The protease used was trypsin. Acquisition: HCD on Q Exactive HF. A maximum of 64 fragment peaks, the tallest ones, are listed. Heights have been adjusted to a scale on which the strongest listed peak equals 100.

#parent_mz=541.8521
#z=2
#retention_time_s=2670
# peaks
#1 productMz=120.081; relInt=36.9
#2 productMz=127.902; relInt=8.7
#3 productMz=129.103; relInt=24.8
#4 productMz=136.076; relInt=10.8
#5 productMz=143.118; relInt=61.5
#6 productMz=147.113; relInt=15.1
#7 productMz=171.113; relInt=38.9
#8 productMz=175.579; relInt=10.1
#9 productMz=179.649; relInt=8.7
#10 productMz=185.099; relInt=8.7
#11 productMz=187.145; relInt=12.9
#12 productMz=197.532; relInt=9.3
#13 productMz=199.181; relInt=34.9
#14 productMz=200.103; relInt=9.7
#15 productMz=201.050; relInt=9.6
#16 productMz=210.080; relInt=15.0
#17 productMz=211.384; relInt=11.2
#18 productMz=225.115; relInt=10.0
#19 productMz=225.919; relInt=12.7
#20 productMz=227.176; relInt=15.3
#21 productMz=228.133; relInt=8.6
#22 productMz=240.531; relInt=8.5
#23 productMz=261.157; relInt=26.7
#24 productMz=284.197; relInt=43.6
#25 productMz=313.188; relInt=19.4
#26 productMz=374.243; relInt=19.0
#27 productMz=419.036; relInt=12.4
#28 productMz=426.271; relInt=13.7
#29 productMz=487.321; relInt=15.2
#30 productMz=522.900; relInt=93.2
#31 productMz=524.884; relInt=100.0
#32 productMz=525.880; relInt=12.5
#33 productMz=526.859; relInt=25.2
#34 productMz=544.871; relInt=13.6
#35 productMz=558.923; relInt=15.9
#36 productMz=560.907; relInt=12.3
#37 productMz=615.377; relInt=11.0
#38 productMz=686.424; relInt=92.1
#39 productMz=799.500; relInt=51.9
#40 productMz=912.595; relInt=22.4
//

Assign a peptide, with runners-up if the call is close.
GLLIAQILNK
Conf.: 99%

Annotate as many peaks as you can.
129.103  y1-H2O
143.118  a2
147.113  y1
171.113  b2
199.181  int. LL-CO
200.103  int. AQ
227.176  int. LL
261.157  y2
284.197  b3
313.188  int. IAQ
374.243  y3
426.271  int. LIAQ
487.321  y4
615.377  y5
686.424  y6
799.500  y7
912.595  y8